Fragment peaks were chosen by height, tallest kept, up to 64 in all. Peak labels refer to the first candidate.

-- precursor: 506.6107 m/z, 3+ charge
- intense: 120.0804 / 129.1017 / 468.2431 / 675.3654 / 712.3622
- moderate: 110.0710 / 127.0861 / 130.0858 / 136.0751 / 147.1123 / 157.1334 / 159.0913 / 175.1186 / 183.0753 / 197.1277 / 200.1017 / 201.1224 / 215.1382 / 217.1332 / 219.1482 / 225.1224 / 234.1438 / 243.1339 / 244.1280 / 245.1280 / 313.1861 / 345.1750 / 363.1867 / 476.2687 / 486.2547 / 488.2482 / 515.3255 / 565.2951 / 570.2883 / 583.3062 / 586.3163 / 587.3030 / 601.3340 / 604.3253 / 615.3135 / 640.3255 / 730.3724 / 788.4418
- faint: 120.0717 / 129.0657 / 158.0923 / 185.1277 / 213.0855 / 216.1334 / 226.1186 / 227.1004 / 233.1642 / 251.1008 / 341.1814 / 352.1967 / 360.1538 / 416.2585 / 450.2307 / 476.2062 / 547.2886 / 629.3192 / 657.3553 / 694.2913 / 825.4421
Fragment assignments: y1 (147.1123), y2 (234.1438), y3 (363.1867), y4 (476.2687), y5 (604.3253), y6 (675.3654), y7 (788.4418), b2 (243.1339), b4 (486.2547), b5 (583.3062), b6 (730.3724), y1-H2O (129.1017), y1-NH3 (130.0858), y2-H2O (216.1334), y3-H2O (345.1750), y5-H2O (586.3163), y5-NH3 (587.3030), y6-H2O (657.3553), b2-H2O (225.1224), b4-H2O (468.2431), b5-H2O (565.2951), b6-H2O (712.3622), b7-H2O (825.4421), a2 (215.1382), internal-IA-CO (157.1334), internal-IA (185.1277), internal-AQ (200.1017), internal-DP (213.0855), internal-PF-CO (217.1332), internal-KD (244.1280), internal-PF (245.1280), internal-IAQ (313.1861), internal-KDP (341.1814), internal-DPF (360.1538), internal-KDPF (488.2482), immonium F (120.0804)
Candidate: EIKDPFIAQLESK
Estimated confidence: secure, 99%
Alternative assignments: n/a
Mods: none; Molecular formula: C69H112N16O22; Calculated monoisotopic mass: 1516.8137 Da; Precursor mass error: -2.3 ppm; Matched intensity: 77%; Precursor neutral mass: 1516.810 Da; Stretches of unproven order: E1-I2, K3-D4

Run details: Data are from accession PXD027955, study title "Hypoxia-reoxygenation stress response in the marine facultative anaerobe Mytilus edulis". This sample is of Mytilus edulis origin. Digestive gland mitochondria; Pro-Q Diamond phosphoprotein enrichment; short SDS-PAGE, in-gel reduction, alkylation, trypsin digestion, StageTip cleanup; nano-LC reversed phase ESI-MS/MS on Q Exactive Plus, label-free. Proteolytic enzyme: trypsin.